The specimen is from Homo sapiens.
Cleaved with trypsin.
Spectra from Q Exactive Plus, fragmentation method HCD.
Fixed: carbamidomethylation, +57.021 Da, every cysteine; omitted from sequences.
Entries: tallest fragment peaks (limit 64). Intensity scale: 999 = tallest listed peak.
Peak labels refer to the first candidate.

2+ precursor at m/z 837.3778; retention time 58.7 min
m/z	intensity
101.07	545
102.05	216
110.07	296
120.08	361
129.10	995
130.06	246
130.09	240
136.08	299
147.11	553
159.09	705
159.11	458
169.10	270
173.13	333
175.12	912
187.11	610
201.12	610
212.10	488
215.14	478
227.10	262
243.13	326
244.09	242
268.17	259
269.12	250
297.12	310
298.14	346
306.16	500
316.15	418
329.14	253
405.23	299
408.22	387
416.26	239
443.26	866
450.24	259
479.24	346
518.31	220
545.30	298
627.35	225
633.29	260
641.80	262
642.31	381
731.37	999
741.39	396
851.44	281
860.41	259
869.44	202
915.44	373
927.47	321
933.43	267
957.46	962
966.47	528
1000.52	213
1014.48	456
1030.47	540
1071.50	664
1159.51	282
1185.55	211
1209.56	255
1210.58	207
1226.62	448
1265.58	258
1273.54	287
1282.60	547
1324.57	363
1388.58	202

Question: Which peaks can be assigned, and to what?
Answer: 175.12 y1+ | 306.16 y2+ | 405.23 y3+ | 518.31 y4+ | 915.44 y7+ | 1030.47 y8+ | 1159.51 y9+ | 1273.54 y10+ | 1388.58 y11+ | 187.11 b2+ | 851.44 y7-CH4SO+ | 966.47 y8-CH4SO+ | 1209.56 y10-CH4SO+ | 1324.57 y11-CH4SO+ | 169.10 b2-H2O+ | 268.17 b3-H2O+ | 159.11 a2+ | 329.14 int. VDN | 102.05 immonium E | 136.08 immonium Y

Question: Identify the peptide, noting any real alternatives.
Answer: VSVDNEDSYM(+15.99)LVMR
Estimated confidence: high
Also possible: n/a
Further peaks fit a co-eluting peptide: KIDAAQNWLADPNGGPEGEEQIR/3 at m/z 836.74, with 416.26 y3+ | 545.30 y4+ | 627.35 b6+ | 731.37 y6+ | 741.39 b7+ | 860.41 y7+ | 927.47 b8+ | 957.46 y8+ | 1014.48 y9+ | 1071.50 y10+ | 1185.55 y11+ | 1226.62 b11+ | 1282.60 y12+